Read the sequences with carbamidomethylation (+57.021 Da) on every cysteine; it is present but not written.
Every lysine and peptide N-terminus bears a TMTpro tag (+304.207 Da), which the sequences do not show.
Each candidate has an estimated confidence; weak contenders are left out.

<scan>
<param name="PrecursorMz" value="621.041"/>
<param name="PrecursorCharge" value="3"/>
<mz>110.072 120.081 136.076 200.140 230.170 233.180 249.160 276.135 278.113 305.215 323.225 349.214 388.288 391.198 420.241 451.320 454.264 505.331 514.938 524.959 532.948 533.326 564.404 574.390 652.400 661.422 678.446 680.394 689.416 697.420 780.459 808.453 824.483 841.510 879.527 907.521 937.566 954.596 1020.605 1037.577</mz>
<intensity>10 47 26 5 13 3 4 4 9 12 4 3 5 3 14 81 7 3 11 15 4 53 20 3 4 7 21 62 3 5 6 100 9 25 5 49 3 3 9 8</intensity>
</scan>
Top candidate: DLFQVIYNIK
ID confidence: high
Also possible: n/a
PTMs: only the fixed ones; Bonds covered: 9 of 9; Protein: Disabled homolog 2 isoform X1 (DAB2, A0A9F2RAD5); Protein positions: 168-177; Protein's organism: Python bivittatus; Precursor neutral mass: 1860.101 Da; Order taken from the database: none
Identified fragments:
| m/z | ion |
|---|---|
| 120.081 | imm F |
| 136.076 | imm Y |
| 276.135 | internal FQ |
| 278.113 | internal YN |
| 305.215 | whole tag |
| 391.198 | internal IYN |
| 420.241 | b1 |
| 451.320 | y1 |
| 505.331 | a2 |
| 533.326 | b2 |
| 564.404 | y2 |
| 652.400 | a3 |
| 661.422 | y3-NH3 |
| 678.446 | y3 |
| 680.394 | b3 |
| 780.459 | a4 |
| 808.453 | b4 |
| 824.483 | y4-NH3 |
| 841.510 | y4 |
| 879.527 | a5 |
| 907.521 | b5 |
| 937.566 | y5-NH3 |
| 954.596 | y5 |
| 1020.605 | b6 |

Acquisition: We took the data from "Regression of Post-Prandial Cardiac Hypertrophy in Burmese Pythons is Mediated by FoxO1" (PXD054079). The sample material stems from Python bivittatus. The sample: material: heart ventricle tissue; mixed: pooled feeding timepoints (TMT multiplex). The proteins were cleaved with trypsin. The instrument was Q Exactive HF-X. Charge deconvolution was applied to those fragments whose charge was readable.